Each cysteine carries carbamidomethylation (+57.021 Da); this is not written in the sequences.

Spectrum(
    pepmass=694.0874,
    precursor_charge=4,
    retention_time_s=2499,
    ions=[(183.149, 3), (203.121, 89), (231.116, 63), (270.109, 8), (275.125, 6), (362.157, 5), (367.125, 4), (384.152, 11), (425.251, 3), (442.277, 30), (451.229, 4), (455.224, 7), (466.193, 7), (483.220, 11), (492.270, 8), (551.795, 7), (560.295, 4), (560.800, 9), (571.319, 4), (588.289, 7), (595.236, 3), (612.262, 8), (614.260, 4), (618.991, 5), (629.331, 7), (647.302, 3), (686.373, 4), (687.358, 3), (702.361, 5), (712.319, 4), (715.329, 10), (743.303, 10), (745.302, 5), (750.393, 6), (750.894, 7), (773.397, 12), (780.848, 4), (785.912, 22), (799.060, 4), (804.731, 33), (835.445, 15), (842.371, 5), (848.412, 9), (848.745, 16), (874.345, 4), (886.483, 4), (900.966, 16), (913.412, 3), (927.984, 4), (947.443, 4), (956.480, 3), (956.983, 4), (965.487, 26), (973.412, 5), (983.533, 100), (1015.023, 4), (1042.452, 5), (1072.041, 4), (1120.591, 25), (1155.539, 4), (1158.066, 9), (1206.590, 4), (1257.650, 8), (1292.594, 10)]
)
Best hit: MVMPGDNVEMVAEIHHPIAMEPGLR
How sure: very strong, 99%
Modifications: none | Calculated mass: 2772.3220 Da | Error: -0.5 ppm | Matched intensity: 83% | Cleavages seen: 18 of 24 | Protein match: Elongation factor Tu (CTHT_0065730, G0SGB5) | Position in protein: 400-424 | Measured neutral mass: 2772.320 Da | Order not shown by the fragments: M1-V2, G5-D6, E13-I14, P22-R25
Identified fragments: 983.533 -> y9, 203.121 -> a2, 231.116 -> b2, 804.731 -> y22^3, 442.277 -> y4, 965.487 -> y17^2, 1120.591 -> y10, 785.912 -> y14^2, 848.745 -> y23^3 iso1, 900.966 -> y16^2, 835.445 -> y15^2, 773.397 -> y7, 384.152 -> PGDN internal, 483.220 -> PGDNV internal, 560.800 -> y10^2, 848.412 -> y23^3, 1158.066 -> y21^2, 612.262 -> PGDNVE internal, 1257.650 -> y11, 270.109 -> PGD internal, 492.270 -> y9^2, 551.795 -> y10-H2O^2, 750.894 -> y13^2 iso1, 629.331 -> y11^2, 750.393 -> y13^2, 275.125 -> HH internal, 745.302 -> b7, 362.157 -> b3, 973.412 -> b9, 702.361 -> y6, 886.483 -> y8, 571.319 -> y5, 1072.041 -> y19^2, 956.983 -> y17-H2O^2 iso1, 1015.023 -> y18^2, 1206.590 -> y22^2, 451.229 -> AEIH internal, 956.480 -> y17-H2O^2, 425.251 -> y4-NH3

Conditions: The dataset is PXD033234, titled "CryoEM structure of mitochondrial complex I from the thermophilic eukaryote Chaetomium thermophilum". Sample organism: Thermochaetoides thermophila. Sample conditions: material: purified mitochondrial complex I. Protein digestion was performed with trypsin. Fragment spectra were generated by HCD and measured on Orbitrap Fusion Lumos.